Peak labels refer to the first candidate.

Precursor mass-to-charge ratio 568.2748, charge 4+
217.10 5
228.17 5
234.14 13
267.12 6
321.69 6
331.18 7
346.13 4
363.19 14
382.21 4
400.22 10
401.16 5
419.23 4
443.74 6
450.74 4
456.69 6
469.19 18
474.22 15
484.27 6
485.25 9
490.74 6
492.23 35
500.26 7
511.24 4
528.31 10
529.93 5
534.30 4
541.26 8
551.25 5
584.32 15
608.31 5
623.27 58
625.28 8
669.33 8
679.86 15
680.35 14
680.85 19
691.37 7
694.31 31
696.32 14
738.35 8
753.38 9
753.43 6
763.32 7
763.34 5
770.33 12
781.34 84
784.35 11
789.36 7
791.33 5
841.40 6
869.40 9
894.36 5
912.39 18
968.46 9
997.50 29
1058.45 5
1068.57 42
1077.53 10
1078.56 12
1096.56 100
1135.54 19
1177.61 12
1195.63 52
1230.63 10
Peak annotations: 234.14 -> y2 | 363.19 -> y3 | 492.23 -> y4 | 623.27 -> y5 | 694.31 -> y6 | 781.34 -> y7 | 912.39 -> y8 | 456.69 -> y8++ | 228.17 -> b2 | 400.22 -> b4 | 528.31 -> b5 | 753.43 -> b7 | 997.50 -> b9 | 1096.56 -> b10 | 1195.63 -> b11 | 679.86 -> b12++ | 474.22 -> y4-H2O | 763.34 -> y7-H2O | 894.36 -> y8-H2O | 382.21 -> b4-H2O | 490.74 -> b9-NH3++ | 1078.56 -> b10-H2O | 1177.61 -> b11-H2O | 1068.57 -> a10 | 1135.54 -> precursor++ | 346.13 -> int EES
Best candidate: VKDGKPQDEVVYMSAMEESK
Confidence: very high, 99%
Modified residues: none
Precursor mass error: +4.2 ppm
Bond coverage: 14 of 19
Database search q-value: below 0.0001
Protein match: DNA-directed RNA polymerase subunit beta (rpoB, B8GZW7)
Species: Caulobacter vibrioides
Order not shown by the fragments: V1-K2, D3-G4, P6-Q7, D8-E9, S19-K20

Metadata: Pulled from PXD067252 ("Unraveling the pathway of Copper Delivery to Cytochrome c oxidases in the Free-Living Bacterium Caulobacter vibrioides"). The sample material stems from Caulobacter vibrioides NA1000. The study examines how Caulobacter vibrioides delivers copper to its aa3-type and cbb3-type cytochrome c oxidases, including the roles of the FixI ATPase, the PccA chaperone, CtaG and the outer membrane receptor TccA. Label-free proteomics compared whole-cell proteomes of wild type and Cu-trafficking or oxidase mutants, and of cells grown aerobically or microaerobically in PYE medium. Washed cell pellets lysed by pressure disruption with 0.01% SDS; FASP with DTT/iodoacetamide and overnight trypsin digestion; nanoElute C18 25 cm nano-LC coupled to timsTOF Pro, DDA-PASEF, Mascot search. Conditions of this sample: strain: NA1000; material: whole cells. Protease for the digest: trypsin. These spectra were measured on timsTOF Pro.